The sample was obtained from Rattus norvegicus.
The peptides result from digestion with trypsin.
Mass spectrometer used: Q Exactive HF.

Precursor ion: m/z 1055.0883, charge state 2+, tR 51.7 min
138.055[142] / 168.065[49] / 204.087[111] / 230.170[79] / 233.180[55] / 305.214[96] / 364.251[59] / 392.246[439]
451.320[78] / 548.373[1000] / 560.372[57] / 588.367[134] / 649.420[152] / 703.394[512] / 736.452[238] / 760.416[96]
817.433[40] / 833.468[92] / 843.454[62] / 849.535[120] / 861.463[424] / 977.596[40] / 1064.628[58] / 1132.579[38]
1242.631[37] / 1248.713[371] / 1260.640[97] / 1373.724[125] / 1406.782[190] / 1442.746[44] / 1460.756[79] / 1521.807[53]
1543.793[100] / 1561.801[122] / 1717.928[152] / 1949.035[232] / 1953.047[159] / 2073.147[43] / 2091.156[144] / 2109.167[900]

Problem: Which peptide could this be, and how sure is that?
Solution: [TMTpro]-SPVN[Deamidated]GTPSSQLSTPK[TMTpro]
Probability: 99%

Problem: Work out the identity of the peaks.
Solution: {"305.214": "tag ion", "364.251": "a1", "392.246": "b1", "451.320": "y1", "548.373": "y2", "560.372": "a3", "588.367": "b3", "649.420": "y3", "703.394": "b4", "736.452": "y4", "760.416": "b5", "833.468": "a6", "843.454": "b6-H2O", "849.535": "y5", "861.463": "b6", "977.596": "y6", "1064.628": "y7", "1132.579": "b9", "1242.631": "b10-H2O", "1248.713": "y9", "1260.640": "b10", "1373.724": "b11", "1406.782": "y11", "1442.746": "b12-H2O", "1460.756": "b12", "1521.807": "y12", "1543.793": "b13-H2O", "1561.801": "b13", "1717.928": "y14", "2109.167": "parent"}